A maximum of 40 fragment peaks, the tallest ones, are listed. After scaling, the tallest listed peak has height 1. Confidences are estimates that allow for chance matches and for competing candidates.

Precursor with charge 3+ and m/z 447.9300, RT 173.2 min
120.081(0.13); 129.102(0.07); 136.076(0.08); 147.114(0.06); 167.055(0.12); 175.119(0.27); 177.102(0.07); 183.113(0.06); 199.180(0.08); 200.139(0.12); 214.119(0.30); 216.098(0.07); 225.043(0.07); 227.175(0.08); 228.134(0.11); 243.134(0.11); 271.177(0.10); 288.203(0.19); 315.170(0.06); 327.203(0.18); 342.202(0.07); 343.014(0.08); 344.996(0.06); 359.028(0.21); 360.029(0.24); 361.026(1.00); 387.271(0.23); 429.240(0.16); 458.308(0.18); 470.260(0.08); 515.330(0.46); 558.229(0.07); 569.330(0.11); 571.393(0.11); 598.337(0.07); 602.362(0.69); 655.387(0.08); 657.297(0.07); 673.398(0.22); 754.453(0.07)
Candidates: {"VNILEVASGAVLR at M+1": "90%"}
Modifications: none
Monoisotopic mass: 1339.7823 Da
Matched intensity: 57%
From protein: Transducin beta-like protein 3 (TBL3, Q12788)
Position in protein: 47-59
Organism: Homo sapiens
Measured neutral mass: 1340.768 Da (M+1 peak)
Stretches of unproven order: V1-N2, L4-E5
Explained peaks: 175.119 is y1, 199.180 is IL-CO internal, 200.139 is NI-CO internal, 214.119 is b2, 216.098 is ASG internal, 227.175 is IL internal, 228.134 is NI internal, 243.134 is LE internal, 271.177 is y2-NH3, 288.203 is y2, 327.203 is b3, 342.202 is LEV internal, 387.271 is y3, 458.308 is y4, 470.260 is NILE internal, 515.330 is y5, 569.330 is b5, 602.362 is y6, 655.387 is y7-H2O, 673.398 is y7, 754.453 is y8-H2O

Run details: The sample was prepared from Homo sapiens. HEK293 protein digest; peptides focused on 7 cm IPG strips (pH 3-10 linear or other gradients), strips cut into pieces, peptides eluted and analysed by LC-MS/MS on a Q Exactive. Recorded for this sample: run type: fraction series; strain: HEK293; material: cells; dose: 250 µg peptide; fraction: 06. The proteins were cleaved with trypsin. The fragments were produced by HCD.